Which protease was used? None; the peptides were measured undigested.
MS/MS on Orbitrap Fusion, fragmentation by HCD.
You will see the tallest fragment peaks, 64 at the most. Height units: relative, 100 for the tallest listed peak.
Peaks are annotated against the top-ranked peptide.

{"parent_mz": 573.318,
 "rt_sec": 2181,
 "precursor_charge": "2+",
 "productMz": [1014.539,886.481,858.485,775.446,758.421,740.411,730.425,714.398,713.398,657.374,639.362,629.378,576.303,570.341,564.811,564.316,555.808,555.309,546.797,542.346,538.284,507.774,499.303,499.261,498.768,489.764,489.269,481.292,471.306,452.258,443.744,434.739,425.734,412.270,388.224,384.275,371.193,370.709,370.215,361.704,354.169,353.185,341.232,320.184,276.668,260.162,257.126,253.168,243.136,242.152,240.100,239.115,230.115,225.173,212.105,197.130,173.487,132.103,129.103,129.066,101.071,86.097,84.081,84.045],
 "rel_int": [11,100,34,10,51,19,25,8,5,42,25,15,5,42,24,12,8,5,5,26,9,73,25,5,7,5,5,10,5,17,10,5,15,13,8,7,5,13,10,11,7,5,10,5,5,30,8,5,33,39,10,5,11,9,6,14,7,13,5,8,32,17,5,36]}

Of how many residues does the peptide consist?
The peptide is 11 residues long.

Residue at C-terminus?
Leucine or isoleucine, i.e. L/I.

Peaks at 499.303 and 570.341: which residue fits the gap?
The interval measures 71.038 and matches alanine (A), residue mass 71.037.

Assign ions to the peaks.
84.05 → immonium Q-NH3
86.10 → immonium L/I
101.07 → immonium Q
132.10 → y1
212.11 → int. TQ-H2O
230.12 → int. TQ
242.15 → y2-H2O
243.14 → y2-NH3
253.17 → b2-NH3
257.13 → int. QQ
260.16 → y2
276.67 → b6-H2O^2+
320.18 → b7-H2O^2+
341.23 → b3
370.71 → b8-H2O^2+
371.19 → y3-NH3
384.28 → a4
388.22 → y3
412.27 → b4
434.74 → b9-H2O^2+
443.74 → b9^2+
471.31 → a5
481.29 → b5-H2O
489.27 → y4
498.77 → b10-H2O^2+
499.26 → b10-NH3^2+
499.30 → b5
507.77 → b10^2+
542.35 → a6
564.32 → precursor-H2O^2+
564.81 → precursor-NH3^2+
570.34 → b6
576.30 → y5
629.38 → a7
639.36 → b7-H2O
657.37 → b7
730.43 → a8
740.41 → b8-H2O
758.42 → b8
858.49 → a9
886.48 → b9
1014.54 → b10

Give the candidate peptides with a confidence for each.
RLAASASTQQL
Chance of being right: 0.99